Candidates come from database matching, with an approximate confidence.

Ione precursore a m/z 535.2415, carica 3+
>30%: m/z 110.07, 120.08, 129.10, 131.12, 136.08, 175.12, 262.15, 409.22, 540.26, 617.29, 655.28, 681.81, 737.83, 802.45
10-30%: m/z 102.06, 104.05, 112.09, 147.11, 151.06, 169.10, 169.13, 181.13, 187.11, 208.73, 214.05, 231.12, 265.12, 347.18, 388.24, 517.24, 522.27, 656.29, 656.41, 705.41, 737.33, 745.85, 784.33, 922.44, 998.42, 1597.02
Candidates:
1) TM(+15.99)TQKDVEDMFSR - 99%
Chemical formula: C65H106N18O25S2
Calculated monoisotopic mass: 1602.7018 Da
Order taken from the database: T1-K5, D6-V7
Ion assignments: 102.06 = imm E | 104.05 = imm M | 112.09 = imm R-NH3 | 120.08 = imm F | 175.12 = y1 | 262.15 = y2 | 409.22 = y3 | 540.26 = y4 | 655.28 = y5 | 784.33 = y6 | 998.42 = y8

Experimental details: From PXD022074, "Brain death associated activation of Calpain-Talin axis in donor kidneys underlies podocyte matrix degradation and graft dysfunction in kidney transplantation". Organism(s): Homo sapiens. Sample details: run type: fraction series; material: kidney cortex biopsy, pooled; fraction: gel slice 16. Digestion was done with trypsin. The peptides were measured on Q Exactive HF.